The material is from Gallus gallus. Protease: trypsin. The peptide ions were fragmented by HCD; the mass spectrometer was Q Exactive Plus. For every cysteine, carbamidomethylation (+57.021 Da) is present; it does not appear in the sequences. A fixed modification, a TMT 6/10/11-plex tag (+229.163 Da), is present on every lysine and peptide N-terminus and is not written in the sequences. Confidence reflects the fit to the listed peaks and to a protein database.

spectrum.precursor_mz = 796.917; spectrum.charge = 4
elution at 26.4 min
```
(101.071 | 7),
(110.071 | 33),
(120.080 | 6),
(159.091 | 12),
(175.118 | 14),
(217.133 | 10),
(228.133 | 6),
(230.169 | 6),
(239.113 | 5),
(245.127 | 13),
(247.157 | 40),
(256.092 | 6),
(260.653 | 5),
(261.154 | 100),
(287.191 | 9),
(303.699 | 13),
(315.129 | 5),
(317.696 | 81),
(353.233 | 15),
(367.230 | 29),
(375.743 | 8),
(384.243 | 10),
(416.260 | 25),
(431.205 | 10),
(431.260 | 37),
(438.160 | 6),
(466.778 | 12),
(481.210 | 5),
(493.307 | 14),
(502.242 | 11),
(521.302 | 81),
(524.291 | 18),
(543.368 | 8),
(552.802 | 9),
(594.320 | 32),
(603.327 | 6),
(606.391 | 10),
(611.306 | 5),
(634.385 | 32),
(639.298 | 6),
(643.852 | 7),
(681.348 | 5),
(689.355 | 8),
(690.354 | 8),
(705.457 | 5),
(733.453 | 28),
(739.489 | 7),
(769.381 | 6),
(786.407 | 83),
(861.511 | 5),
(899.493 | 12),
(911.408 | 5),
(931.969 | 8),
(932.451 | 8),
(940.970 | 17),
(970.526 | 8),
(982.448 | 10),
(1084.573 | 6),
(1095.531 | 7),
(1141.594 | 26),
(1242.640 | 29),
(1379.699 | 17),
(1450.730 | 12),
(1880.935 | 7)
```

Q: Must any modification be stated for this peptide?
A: No modifications to list.

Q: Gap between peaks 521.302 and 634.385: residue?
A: The step is 113.083; leucine or isoleucine (L/I) has residue mass 113.084 and matches it.

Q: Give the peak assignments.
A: y1 +R (175.118), y3 +QI (416.260), y6 +SAD (689.355), y7 +P (786.407), y8 +I (899.493), y9 +A (970.526), y10 +N (1084.573), y11 +G (1141.594), y12 +T (1242.640), y13 +H (1379.699), y13(2+) (690.354), y14 +A (1450.730), y17 +PFW (1880.935), y17(2+) (940.970), b1 +G (287.191), b2 +P (384.243), b3 +H (521.302), b3(2+) (261.154), b4 +L (634.385), b4(2+) (317.696), b5 +V (733.453), b5(2+) (367.230), b6 +Q (861.511), b6(2+) (431.260), b7(2+) +A (466.778), b8(2+) +D (524.291), b9(2+) +G (552.802), b10(2+) +T (603.327), y7-NH3 (769.381), y13-H2O(2+) (681.348), y17-H2O(2+) (931.969), y17-NH3(2+) (932.451), b10-H2O(2+) (594.320), b11-H2O(2+) (643.852), a3 (493.307), a4 (606.391), a5 (705.457), PF-CO internal (217.133), VQ internal (228.133), HT internal (239.113), PF internal (245.127), QAD internal (315.129), PFW internal (431.205), PFWA internal (502.242), PFWAH internal (639.298), imm. Q (101.071), imm. H (110.071), imm. F (120.080), imm. W (159.091), cleaved tag (230.169)

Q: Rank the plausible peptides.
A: GPHLVQADGTVPFWAHTGNAIPSADQIR, probability 99%